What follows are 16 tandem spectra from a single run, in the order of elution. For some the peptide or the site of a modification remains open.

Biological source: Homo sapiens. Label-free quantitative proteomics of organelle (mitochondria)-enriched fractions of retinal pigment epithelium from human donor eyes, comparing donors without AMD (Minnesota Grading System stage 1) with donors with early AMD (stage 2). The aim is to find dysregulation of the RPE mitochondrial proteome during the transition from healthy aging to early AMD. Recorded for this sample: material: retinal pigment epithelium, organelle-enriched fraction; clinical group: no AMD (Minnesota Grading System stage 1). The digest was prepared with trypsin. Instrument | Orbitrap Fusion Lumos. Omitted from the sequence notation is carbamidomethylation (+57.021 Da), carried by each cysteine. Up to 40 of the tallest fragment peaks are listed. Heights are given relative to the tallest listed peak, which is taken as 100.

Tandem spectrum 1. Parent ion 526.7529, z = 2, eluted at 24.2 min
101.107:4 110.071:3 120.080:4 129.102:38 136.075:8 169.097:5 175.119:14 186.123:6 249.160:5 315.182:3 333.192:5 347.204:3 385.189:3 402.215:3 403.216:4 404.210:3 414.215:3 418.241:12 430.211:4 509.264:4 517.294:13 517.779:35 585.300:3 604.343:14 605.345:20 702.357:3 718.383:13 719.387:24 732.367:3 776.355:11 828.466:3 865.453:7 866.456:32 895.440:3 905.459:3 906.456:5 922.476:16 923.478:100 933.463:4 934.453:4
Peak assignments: 175.119 -> y1 +R, 333.192 -> y3 +AS, 776.355 -> y8, 315.182 -> y3-H2O, 402.215 -> y4-H2O, 249.160 -> a2, 136.075 -> Imm-Y
Matches: {"IYGPSDSASR": 0.40}
Looks chimeric with: KGFNSVATAR, charge 2, m/z 525.79; its peaks: 186.123 -> b2, 347.204 -> y3, 418.241 -> y4, 604.343 -> y6, 718.383 -> y7, 865.453 -> y8, 922.476 -> y9

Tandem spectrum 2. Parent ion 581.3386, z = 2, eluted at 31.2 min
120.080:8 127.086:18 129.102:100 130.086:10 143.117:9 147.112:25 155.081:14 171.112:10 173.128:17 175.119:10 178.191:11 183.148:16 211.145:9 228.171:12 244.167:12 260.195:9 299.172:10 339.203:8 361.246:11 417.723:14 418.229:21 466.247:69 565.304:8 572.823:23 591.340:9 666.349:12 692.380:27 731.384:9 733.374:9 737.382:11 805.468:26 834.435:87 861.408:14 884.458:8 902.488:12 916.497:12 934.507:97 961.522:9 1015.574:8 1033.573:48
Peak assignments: 147.112 -> y1 +K, 260.195 -> y2 +I, 361.246 -> y3 +T, 591.340 -> y5 +TE, 692.380 -> y6 +T, 805.468 -> y7 +I, 934.507 -> y8 +E, 1033.573 -> y9 +V, 228.171 -> b2 +KV, 902.488 -> b8, 1015.574 -> b9 +I, 129.102 -> y1-H2O, 130.086 -> y1-NH3, 916.497 -> y8-H2O, 211.145 -> b2-NH3, 339.203 -> b3-H2O, 884.458 -> b8-H2O, 572.823 -> precursor-NH3++
Matches: {"KVEITTETIK": 0.99}
Source protein: GPI-anchor transamidase (PIGK, Q92643)
Protein positions: 309-318
Order not shown by the fragments: T6-E7

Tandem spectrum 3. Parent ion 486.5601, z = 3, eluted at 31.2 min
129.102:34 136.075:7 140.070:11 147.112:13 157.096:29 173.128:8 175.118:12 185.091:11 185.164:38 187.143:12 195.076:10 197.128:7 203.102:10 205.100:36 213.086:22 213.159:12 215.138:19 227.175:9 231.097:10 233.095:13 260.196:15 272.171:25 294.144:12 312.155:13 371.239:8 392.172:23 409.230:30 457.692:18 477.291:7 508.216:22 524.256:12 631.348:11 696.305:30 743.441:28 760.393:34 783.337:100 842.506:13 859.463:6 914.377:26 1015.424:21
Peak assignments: 175.118 -> y1 +R, 272.171 -> y2 +P, 409.230 -> y3 +H, 524.256 -> y4 +D, 696.305 -> y6 +GD, 783.337 -> y7 +S, 392.172 -> y7++, 914.377 -> y8 +M, 457.692 -> y8++, 1015.424 -> y9 +T, 508.216 -> y9++, 231.097 -> b2 +ET, 213.086 -> b2-H2O, 312.155 -> b3-H2O, 203.102 -> a2, 185.164 -> int VI-CO, 187.143 -> int IT-CO, 197.128 -> int IT-H2O, 205.100 -> int TM-CO, 213.159 -> int VI, 215.138 -> int IT, 233.095 -> int TM
Matches: {"ETVITMSGDDHPR": 0.99}
Source protein: Prolow-density lipoprotein receptor-related protein 1 (LRP1, Q07954)
Protein positions: 2323-2335
Order not shown by the fragments: E1-T2, V3-I4, G8-D9

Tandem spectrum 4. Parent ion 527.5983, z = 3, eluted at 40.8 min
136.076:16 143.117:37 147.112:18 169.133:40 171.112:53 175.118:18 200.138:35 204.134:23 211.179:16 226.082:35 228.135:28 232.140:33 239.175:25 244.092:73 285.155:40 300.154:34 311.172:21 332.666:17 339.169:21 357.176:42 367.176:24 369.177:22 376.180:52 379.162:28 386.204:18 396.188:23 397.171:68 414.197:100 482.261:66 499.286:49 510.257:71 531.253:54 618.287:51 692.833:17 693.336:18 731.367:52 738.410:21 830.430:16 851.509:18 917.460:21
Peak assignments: 175.118 -> y1 +R, 232.140 -> y2 +G, 531.253 -> y5 +PSD, 618.287 -> y6 +S, 731.367 -> y7 +I, 830.430 -> y8 +V, 917.460 -> y9 +S, 692.833 -> y13++, 332.666 -> b6++, 376.180 -> b7++ +S, 482.261 -> b9++ +VI, 357.176 -> y7-H2O++, 367.176 -> b7-H2O++, 169.133 -> a2, 693.336 -> y13++ isotope
Matches: {"PVCGLHSVISPSDGR": 0.90}
Order not shown by the fragments: P1-V2, C3-H6, P11-D13

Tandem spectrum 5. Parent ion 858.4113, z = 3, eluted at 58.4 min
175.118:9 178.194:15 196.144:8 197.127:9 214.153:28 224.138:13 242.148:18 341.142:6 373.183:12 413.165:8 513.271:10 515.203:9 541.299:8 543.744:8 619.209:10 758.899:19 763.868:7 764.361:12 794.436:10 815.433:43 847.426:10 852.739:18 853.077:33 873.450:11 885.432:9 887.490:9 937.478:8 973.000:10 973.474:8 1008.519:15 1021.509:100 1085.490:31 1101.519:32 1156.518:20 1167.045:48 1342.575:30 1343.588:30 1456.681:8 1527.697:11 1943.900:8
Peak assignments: 175.118 -> y1 +R, 541.299 -> y5, 758.899 -> y15++, 815.433 -> y16++ +L, 937.478 -> y18++ +ED, 973.000 -> y19++ +A, 1021.509 -> y20++ +P, 1101.519 -> y21++ +C, 1943.900 -> b18-H2O, 197.127 -> a2, 852.739 -> precursor-NH3+++, 413.165 -> int PAED, 853.077 -> precursor-NH3+++ isotope
Matches: {"(-17.03)-QLM(+15.99)CPAEDLPQRNPAGPSAPATPR": 0.90}
Source protein: Sodium- and chloride-dependent GABA transporter 2 (SLC6A13, Q9NSD5)
Protein positions: 566-589
Order not shown by the fragments: Q1-M3, E7-D8, P10-A19, P20-P23

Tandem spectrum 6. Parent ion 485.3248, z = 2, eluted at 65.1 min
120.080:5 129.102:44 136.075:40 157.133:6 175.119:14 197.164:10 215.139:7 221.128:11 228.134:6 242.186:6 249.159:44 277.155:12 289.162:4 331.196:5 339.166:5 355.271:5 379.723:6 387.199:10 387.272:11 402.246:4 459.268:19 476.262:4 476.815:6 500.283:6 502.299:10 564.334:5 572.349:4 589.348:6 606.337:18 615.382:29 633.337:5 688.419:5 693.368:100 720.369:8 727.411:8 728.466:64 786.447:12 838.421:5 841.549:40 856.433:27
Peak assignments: 175.119 -> y1 +R, 387.272 -> y3 +VI, 502.299 -> y4 +D, 615.382 -> y5 +I, 728.466 -> y6 +I, 841.549 -> y7 +L, 242.186 -> b2 +KL, 355.271 -> b3 +I, 476.815 -> precursor-NH3++
Matches: {"KLIIDVIR": 0.99}
Source protein: Ras GTPase-activating-like protein IQGAP2 (IQGAP2, Q13576)
Protein positions: 1305-1312
Order not shown by the fragments: V6-I7
Looks chimeric with: IYSFGLGGR, charge 2, m/z 485.26; its peaks: 277.155 -> b2, 289.162 -> y3, 402.246 -> y4, 459.268 -> y5, 606.337 -> y6, 693.368 -> y7, 856.433 -> y8

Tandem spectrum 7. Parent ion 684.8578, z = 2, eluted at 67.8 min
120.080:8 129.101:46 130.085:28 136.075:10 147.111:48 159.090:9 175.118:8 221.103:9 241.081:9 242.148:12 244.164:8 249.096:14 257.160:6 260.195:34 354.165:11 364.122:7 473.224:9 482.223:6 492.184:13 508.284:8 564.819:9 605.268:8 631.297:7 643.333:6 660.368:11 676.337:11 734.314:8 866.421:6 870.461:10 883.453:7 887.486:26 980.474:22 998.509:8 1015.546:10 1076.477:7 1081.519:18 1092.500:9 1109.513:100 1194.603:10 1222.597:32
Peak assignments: 147.111 -> y1 +K, 260.195 -> y2 +I, 660.368 -> y5 +RDE, 887.486 -> y7 +NL, 1015.546 -> y8 +Q, 508.284 -> y8++, 564.819 -> y9++ +L, 241.081 -> b2 +(-17.03)-QE, 354.165 -> b3 +L, 482.223 -> b4 +Q, 980.474 -> b8, 1109.513 -> b9 +E, 1222.597 -> b10 +I, 129.101 -> y1-H2O, 130.085 -> y1-NH3, 643.333 -> y5-NH3, 870.461 -> y7-NH3, 998.509 -> y8-NH3, 1092.500 -> b9-NH3, 1081.519 -> a9, 1194.603 -> a10, 676.337 -> precursor-NH3++, 242.148 -> int LQ
Matches: {"(-17.03)-QELQNLRDEIK": 0.99}
Source protein: Syntaxin-4 (STX4, Q12846)
Protein positions: 81-91
Order not shown by the fragments: Q1-E2, N5-L6, R7-D8

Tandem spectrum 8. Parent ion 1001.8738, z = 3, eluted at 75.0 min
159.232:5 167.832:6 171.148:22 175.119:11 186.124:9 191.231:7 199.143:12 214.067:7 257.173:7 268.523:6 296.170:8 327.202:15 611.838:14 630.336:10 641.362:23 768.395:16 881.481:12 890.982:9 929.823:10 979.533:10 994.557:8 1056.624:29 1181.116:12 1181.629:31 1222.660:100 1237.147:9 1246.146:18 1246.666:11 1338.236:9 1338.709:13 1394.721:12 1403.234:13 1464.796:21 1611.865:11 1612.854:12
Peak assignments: no ion series assigned
Matches: unknown
A peptide near this m/z would explain some peaks: VVQGKEPAHLMSLFGGKPMIIYKGGTSR, charge 3, m/z 1001.21; its peaks: 175.119 -> y1, 199.143 -> b2, 327.202 -> b3, 641.362 -> b6, 768.395 -> y7, 881.481 -> y8, 1222.660 -> y11, 1464.796 -> y14, 1611.865 -> y15

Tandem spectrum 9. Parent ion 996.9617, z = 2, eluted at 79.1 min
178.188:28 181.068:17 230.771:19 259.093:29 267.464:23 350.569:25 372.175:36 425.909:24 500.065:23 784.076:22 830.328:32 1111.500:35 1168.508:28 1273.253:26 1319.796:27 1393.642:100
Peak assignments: 830.328 -> y7, 1111.500 -> y10 +PAI, 1168.508 -> y11 +G, 1393.642 -> y13 +PQ, 259.093 -> b2 +EE, 372.175 -> b3 +L
Matches: {"EELVEPQGPAISDFSCSK": 0.90}
Source protein: Very large A-kinase anchor protein (CRYBG3, Q68DQ2)
Protein positions: 424-441
Order not shown by the fragments: V4-E5, P6-Q7, P9-I11, S12-K18

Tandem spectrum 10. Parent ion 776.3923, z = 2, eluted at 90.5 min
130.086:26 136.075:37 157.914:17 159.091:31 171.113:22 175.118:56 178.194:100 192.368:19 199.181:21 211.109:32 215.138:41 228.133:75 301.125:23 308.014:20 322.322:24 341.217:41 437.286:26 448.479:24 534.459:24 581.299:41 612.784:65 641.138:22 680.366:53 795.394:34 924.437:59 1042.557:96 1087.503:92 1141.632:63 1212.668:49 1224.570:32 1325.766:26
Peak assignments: no ion series assigned
Matches: unknown

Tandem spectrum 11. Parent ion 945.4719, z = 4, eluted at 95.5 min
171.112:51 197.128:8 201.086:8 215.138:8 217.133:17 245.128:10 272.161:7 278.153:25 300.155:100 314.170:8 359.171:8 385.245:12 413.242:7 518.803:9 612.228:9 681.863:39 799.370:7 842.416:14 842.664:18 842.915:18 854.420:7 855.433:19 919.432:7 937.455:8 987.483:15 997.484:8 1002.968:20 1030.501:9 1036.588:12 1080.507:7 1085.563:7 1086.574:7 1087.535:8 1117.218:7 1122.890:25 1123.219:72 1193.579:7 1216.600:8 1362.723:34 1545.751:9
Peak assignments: 278.153 -> y2 +MK, 1036.588 -> y8, 518.803 -> y8++, 1362.723 -> y11 +PND, 681.863 -> y11++, 854.420 -> y14++ +TED, 987.483 -> y16++ +HE, 1087.535 -> y18++ +SI, 1122.890 -> y28+++, 171.112 -> b2 +VA, 300.155 -> b3 +E, 413.242 -> b4 +I, 272.161 -> a3, 385.245 -> a4, 201.086 -> int AE, 217.133 -> int PF-CO, 245.128 -> int PF, 314.170 -> int AEI, 359.171 -> int PFN, 1123.219 -> y28+++ isotope
Matches: {"VAEIPFNSTNKYQLSIHETEDPNDNRYLLVMK": 0.90}
Source protein: Sodium/potassium-transporting ATPase subunit alpha-3 (ATP1A3, P13637)
Protein positions: 467-498
Order not shown by the fragments: V1-A2, P5-L14, S15-I16, H17-E18, T19-D21, P22-D24, N25-V30, M31-K32

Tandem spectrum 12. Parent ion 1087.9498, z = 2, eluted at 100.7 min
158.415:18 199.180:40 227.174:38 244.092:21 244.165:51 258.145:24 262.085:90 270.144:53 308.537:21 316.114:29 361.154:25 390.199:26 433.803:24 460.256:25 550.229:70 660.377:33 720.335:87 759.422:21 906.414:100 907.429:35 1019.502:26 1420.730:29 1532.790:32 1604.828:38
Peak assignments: no ion series assigned
Matches: unidentified

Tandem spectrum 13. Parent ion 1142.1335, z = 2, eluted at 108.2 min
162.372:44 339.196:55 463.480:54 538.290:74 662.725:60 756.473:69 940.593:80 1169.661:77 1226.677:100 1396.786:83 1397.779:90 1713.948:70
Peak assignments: 756.473 -> y7, 940.593 -> y9 +LA, 1169.661 -> y11 +ND, 1226.677 -> y12 +G, 1396.786 -> y14 +GL, 1397.779 -> y14 isotope
Matches: {"TKVIESTQGLGNDLAGVLALQR": 0.60}

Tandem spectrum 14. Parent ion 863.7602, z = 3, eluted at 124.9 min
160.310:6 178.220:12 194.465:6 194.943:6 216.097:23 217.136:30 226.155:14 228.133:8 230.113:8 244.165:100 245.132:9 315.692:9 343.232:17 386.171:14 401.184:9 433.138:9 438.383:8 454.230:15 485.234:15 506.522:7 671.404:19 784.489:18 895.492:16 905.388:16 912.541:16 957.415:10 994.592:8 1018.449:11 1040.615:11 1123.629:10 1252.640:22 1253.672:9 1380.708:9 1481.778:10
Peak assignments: 244.165 -> y2 +PK, 343.232 -> y3 +V, 671.404 -> y6 +SQI, 784.489 -> y7 +L, 912.541 -> y8 +Q, 1040.615 -> y9 +Q, 905.388 -> b9, 1018.449 -> b10 +I, 226.155 -> y2-H2O, 386.171 -> b4-H2O, 485.234 -> b5-H2O, 216.097 -> int SQ, 228.133 -> int VQ, 433.138 -> int DAMD
Matches: {"TSQSVSGEEIDAMDVQQLSQIVPK": 0.90}
Source protein: Calcium-transporting ATPase type 2C member 1 (ATP2C1, P98194)
Protein positions: 590-613
Order not shown by the fragments: T1-E9, D11-V15, S19-I21, P23-K24

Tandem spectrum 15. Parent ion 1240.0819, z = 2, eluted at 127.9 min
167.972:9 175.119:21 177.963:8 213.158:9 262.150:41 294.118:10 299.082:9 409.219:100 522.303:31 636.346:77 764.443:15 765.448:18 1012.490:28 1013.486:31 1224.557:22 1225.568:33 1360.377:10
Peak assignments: no ion series assigned
Matches: no confident match

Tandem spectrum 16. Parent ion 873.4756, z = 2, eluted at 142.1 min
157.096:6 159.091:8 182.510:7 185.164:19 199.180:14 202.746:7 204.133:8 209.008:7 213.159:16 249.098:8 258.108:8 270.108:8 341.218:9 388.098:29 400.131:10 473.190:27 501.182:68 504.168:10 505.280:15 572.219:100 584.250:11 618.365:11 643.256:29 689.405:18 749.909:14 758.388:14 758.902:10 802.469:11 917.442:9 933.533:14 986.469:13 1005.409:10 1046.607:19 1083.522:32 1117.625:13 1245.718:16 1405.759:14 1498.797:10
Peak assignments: 204.133 -> y2 +GK, 505.280 -> y5 +GMI, 618.365 -> y6 +L, 689.405 -> y7 +A, 933.533 -> y9 +ML, 1046.607 -> y10 +L, 1117.625 -> y11 +A, 1245.718 -> y13 +GA, 1405.759 -> y14 +C, 213.159 -> b2 +VI, 341.218 -> b3 +Q, 758.902 -> y15-NH3++, 185.164 -> a2
Matches: {"VIQCGAALMLALGMIGK": 0.99}
Source protein: Solute carrier family 23 member 2 (SLC23A2, Q9UGH3)
Protein positions: 458-474
Order not shown by the fragments: V1-I2, G5-A6, M9-L10, G13-I15, G16-K17